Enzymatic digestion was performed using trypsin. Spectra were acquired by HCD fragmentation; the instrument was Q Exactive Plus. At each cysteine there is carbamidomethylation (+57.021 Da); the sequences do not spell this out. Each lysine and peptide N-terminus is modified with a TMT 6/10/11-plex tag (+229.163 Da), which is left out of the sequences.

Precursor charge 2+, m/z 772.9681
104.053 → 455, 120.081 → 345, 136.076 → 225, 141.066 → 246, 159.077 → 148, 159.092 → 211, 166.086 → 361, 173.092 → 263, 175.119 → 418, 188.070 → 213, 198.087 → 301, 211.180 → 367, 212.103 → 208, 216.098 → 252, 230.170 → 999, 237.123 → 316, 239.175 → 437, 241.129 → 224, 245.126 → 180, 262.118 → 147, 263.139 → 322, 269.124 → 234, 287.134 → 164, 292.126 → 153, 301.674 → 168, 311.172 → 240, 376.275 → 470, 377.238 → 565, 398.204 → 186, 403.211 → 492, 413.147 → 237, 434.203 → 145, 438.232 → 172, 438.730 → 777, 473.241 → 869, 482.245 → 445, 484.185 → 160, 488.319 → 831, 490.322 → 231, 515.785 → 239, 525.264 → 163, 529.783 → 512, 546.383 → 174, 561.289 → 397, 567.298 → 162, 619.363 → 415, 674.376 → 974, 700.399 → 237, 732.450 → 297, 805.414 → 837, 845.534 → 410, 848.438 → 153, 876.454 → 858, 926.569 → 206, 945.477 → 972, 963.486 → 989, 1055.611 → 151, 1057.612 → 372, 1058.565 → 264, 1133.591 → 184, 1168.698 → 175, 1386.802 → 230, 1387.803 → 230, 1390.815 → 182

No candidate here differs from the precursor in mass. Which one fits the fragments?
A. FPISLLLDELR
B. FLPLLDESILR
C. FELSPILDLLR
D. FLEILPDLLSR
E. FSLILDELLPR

Best fit: D
In terms of matched b and y ions, the counts are 3 for A, 7 for B, 5 for C, 12 for D and 3 for E.

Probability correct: 0.99
Peak assignments:
cleaved tag	230.170
y4	488.319
b1	377.238
y1	175.119
b3	619.363
b5	845.534
b7	1057.612
Imm-F	120.081
b4	732.450
y6	700.399
b2	490.322
y8	926.569
y2-NH3	245.126
y10	1168.698
y9	1055.611